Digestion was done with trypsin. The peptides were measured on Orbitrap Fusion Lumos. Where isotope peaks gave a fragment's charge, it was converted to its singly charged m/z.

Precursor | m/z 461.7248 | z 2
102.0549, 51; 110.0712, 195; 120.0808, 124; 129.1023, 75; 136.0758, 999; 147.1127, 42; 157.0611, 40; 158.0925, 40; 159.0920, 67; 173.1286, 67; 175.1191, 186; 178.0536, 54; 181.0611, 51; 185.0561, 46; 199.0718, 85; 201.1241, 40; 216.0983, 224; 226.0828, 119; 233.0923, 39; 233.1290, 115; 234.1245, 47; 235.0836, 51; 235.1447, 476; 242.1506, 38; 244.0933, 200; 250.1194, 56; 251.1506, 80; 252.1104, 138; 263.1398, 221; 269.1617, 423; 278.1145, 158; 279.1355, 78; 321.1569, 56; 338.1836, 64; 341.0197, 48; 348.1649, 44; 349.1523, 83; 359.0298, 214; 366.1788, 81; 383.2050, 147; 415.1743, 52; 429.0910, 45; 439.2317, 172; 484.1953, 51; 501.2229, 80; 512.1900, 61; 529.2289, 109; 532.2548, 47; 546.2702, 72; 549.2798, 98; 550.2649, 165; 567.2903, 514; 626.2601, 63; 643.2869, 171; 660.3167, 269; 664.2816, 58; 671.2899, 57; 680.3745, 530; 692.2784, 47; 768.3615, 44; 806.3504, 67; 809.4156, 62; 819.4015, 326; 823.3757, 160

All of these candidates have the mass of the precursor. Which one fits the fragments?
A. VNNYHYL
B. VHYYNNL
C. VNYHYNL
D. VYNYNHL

Answer D: VYNYNHL.

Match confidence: very strong, 99%
What each peak is: {"y2": 269.1617, "y3": 383.2050, "y4": 546.2702, "y5": 660.3167, "y6": 823.3757, "b2": 263.1398, "y2-H2O": 251.1506, "y3-NH3": 366.1788, "y5-NH3": 643.2869, "y6-NH3": 806.3504, "a2": 235.1447, "int. YNH": 415.1743, "Imm-H": 110.0712, "Imm-Y": 136.0758}